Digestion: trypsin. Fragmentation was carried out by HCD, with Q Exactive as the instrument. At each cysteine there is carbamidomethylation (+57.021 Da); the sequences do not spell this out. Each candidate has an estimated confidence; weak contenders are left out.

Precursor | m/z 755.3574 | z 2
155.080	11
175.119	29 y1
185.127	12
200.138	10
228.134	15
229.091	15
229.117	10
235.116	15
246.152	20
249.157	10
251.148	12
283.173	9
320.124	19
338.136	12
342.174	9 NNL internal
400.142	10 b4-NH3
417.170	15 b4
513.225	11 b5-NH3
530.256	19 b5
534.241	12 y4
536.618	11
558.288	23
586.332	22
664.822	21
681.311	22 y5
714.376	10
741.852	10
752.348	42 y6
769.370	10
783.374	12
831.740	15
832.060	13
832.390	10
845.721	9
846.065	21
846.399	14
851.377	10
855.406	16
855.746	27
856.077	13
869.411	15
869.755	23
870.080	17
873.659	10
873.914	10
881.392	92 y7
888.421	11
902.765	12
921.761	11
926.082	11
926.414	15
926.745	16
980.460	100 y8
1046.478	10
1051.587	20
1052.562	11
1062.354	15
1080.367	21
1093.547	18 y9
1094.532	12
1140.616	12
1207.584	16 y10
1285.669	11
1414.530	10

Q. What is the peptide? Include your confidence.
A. {"STNNLVEAFNNMR": 0.99}

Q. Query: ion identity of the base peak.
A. The peak at m/z 980.460 is assigned to y8, which represents the last 8 residues (VEAFNNMR), charge 1+.

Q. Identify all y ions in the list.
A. y1, y4, y5, y6, y7, y8, y9 and y10.

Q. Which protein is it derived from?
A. Coatomer subunit beta' (LOC104219879, A0A1U7W2T1, Nicotiana sylvestris), residues 832 to 844 (shared; other genes: 1).

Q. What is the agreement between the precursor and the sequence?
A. m/z calculated: 755.3594. Resulting error: -2.6 ppm.